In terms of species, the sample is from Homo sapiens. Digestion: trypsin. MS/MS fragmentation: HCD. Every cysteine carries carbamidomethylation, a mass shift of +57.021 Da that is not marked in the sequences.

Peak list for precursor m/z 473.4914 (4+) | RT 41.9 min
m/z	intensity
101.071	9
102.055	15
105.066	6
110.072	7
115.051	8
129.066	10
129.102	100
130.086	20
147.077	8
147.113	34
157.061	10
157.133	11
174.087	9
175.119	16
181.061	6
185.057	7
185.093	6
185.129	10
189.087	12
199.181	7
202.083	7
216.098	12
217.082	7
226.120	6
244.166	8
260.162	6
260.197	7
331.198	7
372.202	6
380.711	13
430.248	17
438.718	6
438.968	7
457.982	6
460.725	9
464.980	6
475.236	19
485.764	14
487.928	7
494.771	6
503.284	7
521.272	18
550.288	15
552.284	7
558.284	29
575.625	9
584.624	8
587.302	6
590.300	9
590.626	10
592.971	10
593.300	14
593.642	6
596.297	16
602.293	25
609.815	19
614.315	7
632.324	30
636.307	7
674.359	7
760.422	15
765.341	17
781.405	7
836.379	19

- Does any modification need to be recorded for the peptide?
  No modifications to list.

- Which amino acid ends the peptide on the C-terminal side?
  The residue is lysine (K).

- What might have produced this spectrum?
  #1 NSQTNKTEEVKEENLK | 99%

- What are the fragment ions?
  101.071  imm(Q)
102.055  imm(E)
129.102  y1-H2O+
130.086  y1-NH3+
147.113  y1+
174.087  a2+
185.057  b2-NH3+
202.083  b2+
260.197  y2+
372.202  y6-NH3++
380.711  y6++
430.248  y7++
485.764  y8-H2O++
494.771  y8++
503.284  y4+
521.272  y13+++
550.288  y9-H2O++
592.971  y15+++
609.815  y10++
614.315  y5-H2O+
632.324  y5+
760.422  y6+
781.405  y13++

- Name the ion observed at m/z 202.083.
  The peak at m/z 202.083 is b2+: the first 2 residues (NS), charge 1+.

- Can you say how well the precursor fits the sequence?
  With a calculated m/z of 473.4905, the error comes to +1.8 ppm.